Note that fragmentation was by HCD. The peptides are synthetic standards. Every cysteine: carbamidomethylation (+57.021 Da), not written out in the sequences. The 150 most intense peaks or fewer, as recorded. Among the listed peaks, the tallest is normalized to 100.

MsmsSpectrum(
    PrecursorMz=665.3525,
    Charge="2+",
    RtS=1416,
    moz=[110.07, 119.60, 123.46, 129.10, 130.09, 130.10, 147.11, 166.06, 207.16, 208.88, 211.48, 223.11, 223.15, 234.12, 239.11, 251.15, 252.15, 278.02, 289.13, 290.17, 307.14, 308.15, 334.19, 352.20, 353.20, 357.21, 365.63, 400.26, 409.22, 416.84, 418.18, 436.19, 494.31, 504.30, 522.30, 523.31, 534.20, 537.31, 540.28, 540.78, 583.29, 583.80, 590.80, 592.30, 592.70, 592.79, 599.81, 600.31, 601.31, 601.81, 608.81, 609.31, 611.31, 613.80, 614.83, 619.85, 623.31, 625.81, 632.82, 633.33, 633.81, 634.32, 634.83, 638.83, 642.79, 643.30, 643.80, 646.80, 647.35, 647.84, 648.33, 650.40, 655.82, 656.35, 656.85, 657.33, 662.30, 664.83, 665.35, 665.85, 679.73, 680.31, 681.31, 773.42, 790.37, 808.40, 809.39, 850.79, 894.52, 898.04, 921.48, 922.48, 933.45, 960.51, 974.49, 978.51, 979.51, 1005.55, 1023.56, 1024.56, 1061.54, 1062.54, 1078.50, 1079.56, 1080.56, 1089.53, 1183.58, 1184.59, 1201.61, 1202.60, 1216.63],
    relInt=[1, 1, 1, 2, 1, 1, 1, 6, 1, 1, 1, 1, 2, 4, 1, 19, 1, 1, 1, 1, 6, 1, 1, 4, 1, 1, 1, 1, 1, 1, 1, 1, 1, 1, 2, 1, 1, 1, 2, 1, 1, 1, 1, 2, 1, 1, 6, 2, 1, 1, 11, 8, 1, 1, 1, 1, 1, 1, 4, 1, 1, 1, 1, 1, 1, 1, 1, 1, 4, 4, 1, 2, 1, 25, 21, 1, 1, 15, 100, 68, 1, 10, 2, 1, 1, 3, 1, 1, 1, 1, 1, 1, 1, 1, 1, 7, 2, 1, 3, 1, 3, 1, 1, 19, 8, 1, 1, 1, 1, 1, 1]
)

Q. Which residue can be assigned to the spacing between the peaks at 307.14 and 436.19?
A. Gap: 129.05 | Match: glutamate (E) | Residue mass: 129.04

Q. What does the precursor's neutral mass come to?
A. That works out to 1328.690 Da: (m/z − 1.00728) × 2.

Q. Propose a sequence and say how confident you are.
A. IHTGLKPFECK (0.99)

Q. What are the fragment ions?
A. 147.11 y1 | 307.14 y2 | 436.19 y3 | 680.31 y5 | 808.40 y6 | 921.48 y7 | 978.51 y8 | 1079.56 y9 | 540.28 y9 2+ | 608.81 y10 2+ | 251.15 b2 | 352.20 b3 | 409.22 b4 | 522.30 b5 | 650.40 b6 | 894.52 b8 | 1023.56 b9 | 1183.58 b10 | 592.30 b10 2+ | 129.10 y1-H2O | 130.09 y1-NH3 | 289.13 y2-H2O | 418.18 y3-H2O | 662.30 y5-H2O | 960.51 y8-H2O | 1061.54 y9-H2O | 599.81 y10-H2O 2+ | 334.19 b3-H2O | 504.30 b5-H2O | 1005.55 b9-H2O | 223.15 a2 | 494.31 a5 | 656.35 p-H2O 2+ | 665.35 p 2+ | 239.11 internal HT | 400.26 internal TGLK | 534.20 internal PFEC | 110.07 imm H | 130.10 y1-H2O isotope | 252.15 b2 isotope | 308.15 y2 isotope | 353.20 b3 isotope | 540.78 y9 2+ isotope | 600.31 y10-H2O 2+ isotope | 609.31 y10 2+ isotope | 656.85 p-H2O 2+ isotope | 665.85 p 2+ isotope | 681.31 y5 isotope | 922.48 y7 isotope | 979.51 y8 isotope | 1024.56 b9 isotope | 1062.54 y9-H2O isotope | 1080.56 y9 isotope
Probable second peptide in the scan: KLDFGHYVSHK (2+, m/z 665.85): 357.21 b3 | 974.49 y8 | 1184.59 b10 | 1202.60 y10